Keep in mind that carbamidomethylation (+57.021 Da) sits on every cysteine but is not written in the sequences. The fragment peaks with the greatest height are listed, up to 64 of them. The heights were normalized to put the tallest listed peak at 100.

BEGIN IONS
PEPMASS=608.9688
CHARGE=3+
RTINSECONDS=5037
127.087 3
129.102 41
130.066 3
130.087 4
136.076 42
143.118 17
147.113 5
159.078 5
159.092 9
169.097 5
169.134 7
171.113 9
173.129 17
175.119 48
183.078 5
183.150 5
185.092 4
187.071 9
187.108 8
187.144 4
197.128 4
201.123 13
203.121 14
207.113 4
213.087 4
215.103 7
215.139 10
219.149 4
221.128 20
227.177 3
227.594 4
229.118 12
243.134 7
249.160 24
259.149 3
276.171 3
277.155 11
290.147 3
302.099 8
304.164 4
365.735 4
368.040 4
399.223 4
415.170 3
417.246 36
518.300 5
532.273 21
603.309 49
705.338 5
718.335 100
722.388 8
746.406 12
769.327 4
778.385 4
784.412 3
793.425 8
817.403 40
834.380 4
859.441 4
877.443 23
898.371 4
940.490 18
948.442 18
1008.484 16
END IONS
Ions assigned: 175.119: y1 +R; 304.164: y2 +E; 417.246: y3 +L; 532.273: y4 +D; 603.309: y5 +A; 718.335: y6 +D; 817.403: y7 +V; 948.442: y8 +M; 276.171: b2 +FK; 518.300: b4 +EL; 746.406: b6 +VE; 877.443: b7 +M; 1008.484: b8 +M; 859.441: b7-H2O; 159.078: internal DA-CO; 187.071: internal DA; 187.108: internal VD-CO; 201.123: internal VE-CO; 215.103: internal VD; 215.139: internal EL-CO; 229.118: internal VE; 243.134: internal EL; 302.099: internal DAD
Possible sequences: {"FKELVEMMVDADLER": "98%"}
Monoisotopic mass: 1823.8798 Da
Explained intensity: 57%
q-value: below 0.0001
From protein: GDP-mannose 4,6-dehydratase (gmd, Q1D1J6)
Residues: 304-318
Organism: Myxococcus xanthus
Neutral mass: 1823.885 Da
Residues the ladder does not order: F1-K2, E3-L4, V5-E6

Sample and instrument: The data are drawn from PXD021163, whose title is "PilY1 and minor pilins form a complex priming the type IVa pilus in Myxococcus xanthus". The sample originates from Myxococcus xanthus DK 1622. The sample: strain: DK1622 derivative. The proteins had been digested by trypsin. The instrument was Q Exactive.